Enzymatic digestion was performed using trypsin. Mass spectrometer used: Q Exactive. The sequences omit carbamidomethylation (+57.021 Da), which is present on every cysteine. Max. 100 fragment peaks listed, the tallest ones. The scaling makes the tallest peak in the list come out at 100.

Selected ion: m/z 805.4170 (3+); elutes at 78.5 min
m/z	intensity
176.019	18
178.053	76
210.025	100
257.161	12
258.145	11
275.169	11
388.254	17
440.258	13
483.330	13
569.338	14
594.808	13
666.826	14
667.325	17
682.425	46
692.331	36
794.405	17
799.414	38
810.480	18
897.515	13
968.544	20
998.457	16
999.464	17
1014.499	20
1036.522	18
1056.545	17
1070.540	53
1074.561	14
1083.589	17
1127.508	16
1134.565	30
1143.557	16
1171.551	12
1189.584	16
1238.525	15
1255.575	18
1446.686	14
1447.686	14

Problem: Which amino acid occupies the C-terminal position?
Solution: K = lysine.

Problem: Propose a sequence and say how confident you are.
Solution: IRDLALQSANGSNSDADRAALQK [99%]

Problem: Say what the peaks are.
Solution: 275.169 is y2, 388.254 is y3, 1074.561 is y10, 594.808 is y11(2+), 666.826 is y13(2+), 1446.686 is y14, 569.338 is b5, 682.425 is b6, 810.480 is b7, 897.515 is b8, 968.544 is b9, 1070.540 is b21(2+), 1134.565 is b22(2+), 257.161 is y2-18, 258.145 is y2-17, 1056.545 is y10-18, 1171.551 is y11-17, 440.258 is b8-18(2+), 799.414 is p-18(3+), 667.325 is y13(2+) isotope, 1447.686 is y14 isotope